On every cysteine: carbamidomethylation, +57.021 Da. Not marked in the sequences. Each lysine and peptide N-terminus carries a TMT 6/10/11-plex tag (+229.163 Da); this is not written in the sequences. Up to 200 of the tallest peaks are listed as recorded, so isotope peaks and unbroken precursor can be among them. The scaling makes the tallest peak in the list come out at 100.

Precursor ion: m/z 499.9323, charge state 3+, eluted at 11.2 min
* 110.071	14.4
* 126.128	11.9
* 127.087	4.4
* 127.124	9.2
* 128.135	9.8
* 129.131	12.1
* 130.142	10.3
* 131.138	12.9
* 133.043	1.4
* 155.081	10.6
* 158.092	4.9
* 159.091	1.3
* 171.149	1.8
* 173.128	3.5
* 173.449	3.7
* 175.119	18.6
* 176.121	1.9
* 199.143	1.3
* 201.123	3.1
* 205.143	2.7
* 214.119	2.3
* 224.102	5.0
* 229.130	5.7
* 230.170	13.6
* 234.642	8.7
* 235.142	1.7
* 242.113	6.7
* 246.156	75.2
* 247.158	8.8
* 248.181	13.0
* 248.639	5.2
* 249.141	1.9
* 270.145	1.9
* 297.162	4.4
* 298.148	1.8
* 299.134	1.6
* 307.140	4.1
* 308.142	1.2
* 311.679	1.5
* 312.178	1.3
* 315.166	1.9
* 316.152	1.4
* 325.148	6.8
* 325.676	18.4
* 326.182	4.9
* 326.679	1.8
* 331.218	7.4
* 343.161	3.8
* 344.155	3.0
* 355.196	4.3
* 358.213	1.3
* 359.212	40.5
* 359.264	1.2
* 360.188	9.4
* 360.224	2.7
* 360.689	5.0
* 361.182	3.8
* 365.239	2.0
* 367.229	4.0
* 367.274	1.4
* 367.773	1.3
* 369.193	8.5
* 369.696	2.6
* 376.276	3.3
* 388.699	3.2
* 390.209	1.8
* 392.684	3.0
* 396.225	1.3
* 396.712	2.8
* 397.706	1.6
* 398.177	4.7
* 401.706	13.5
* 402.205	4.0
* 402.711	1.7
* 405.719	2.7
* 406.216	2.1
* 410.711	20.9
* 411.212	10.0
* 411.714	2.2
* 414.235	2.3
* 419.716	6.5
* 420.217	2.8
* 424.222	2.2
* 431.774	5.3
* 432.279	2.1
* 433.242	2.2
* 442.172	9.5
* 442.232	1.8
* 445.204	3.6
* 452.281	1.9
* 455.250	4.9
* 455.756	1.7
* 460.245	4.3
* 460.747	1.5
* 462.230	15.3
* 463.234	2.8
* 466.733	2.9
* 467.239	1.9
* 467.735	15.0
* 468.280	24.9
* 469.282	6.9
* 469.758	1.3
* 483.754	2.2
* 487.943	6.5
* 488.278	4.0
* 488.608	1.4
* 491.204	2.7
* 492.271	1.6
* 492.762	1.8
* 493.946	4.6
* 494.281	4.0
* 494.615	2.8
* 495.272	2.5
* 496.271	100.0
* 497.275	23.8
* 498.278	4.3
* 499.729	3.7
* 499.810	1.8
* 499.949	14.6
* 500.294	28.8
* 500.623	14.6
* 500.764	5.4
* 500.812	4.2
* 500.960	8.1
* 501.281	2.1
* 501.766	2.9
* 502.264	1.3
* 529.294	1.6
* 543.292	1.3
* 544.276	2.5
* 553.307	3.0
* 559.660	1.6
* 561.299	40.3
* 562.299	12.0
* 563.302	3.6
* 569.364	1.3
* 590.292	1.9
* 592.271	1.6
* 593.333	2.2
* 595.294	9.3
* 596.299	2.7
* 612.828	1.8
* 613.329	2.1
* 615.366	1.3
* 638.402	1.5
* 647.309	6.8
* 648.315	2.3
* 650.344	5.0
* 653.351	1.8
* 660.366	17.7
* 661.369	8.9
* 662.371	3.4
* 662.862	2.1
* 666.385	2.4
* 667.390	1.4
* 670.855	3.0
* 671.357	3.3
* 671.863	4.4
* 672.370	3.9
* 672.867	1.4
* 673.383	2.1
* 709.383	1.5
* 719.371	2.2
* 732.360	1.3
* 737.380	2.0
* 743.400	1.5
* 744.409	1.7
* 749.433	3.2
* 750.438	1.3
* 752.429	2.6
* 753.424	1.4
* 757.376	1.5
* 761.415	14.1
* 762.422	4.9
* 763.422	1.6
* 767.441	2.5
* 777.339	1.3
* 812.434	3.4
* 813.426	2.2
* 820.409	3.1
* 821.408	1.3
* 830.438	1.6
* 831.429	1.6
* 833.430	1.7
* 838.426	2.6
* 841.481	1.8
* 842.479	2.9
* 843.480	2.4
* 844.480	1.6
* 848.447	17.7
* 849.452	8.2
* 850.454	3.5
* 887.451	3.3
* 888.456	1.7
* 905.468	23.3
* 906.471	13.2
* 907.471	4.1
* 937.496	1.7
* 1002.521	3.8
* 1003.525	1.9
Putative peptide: EHPGSTVVTDAR
Match probability: 0.99
Formula: C60[13C]4H105N18[15N]O22
Explained intensity: 67%
Neutral mass: 1496.775 Da
Ion assignments:
110.071 H immonium
126.128 reporter
127.087 internal PG-CO
127.124 reporter
128.135 reporter
129.131 reporter
130.142 reporter
131.138 reporter
155.081 internal PG
158.092 y1-NH3
171.149 internal VV-CO
173.128 internal TV-CO
175.119 y1
176.121 y1 13C
199.143 internal VV
201.123 internal TV
224.102 internal PGS-H2O
229.130 y2-NH3
230.170 whole tag
242.113 internal PGS
246.156 y2
247.158 y2 13C
248.639 b2++
249.141 b2++ 13C
297.162 b3++
316.152 internal VTD
325.676 b4++
331.218 a1
343.161 internal PGST
344.155 y3-NH3
359.212 b1
360.188 b5-H2O++
360.689 b5-H2O++ 13C
361.182 y3
369.193 b5++
369.696 b5++ 13C
410.711 b6-H2O++
411.212 b6-H2O++ 13C
411.714 b6-H2O++ 13C2
419.716 b6++
420.217 b6++ 13C
442.232 internal PGSTV
445.204 y4-NH3
460.245 b7-H2O++
460.747 b7-H2O++ 13C
462.230 y4
463.234 y4 13C
468.280 a2
469.282 a2 13C
492.762 y10-H2O++
496.271 b2
497.275 b2 13C
498.278 b2 13C2
543.292 y5-H2O
544.276 y5-NH3
561.299 y5
562.299 y5 13C
563.302 y5 13C2
650.344 b4
660.366 y6
661.369 y6 13C
662.371 y6 13C2
709.383 a5
719.371 b5-H2O
737.380 b5
743.400 y7-H2O
761.415 y7
762.422 y7 13C
763.422 y7 13C2
820.409 b6-H2O
821.408 b6-H2O 13C
830.438 y8-H2O
838.426 b6
848.447 y8
849.452 y8 13C
850.454 y8 13C2
887.451 y9-H2O
888.456 y9-H2O 13C
905.468 y9
906.471 y9 13C
907.471 y9 13C2
937.496 b7
1002.521 y10
1003.525 y10 13C

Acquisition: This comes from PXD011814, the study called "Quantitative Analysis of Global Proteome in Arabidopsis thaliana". Sample: Arabidopsis thaliana. The sample: material: seedling. Peptides were produced with trypsin as the protease. MS/MS on Q Exactive, fragmentation by HCD.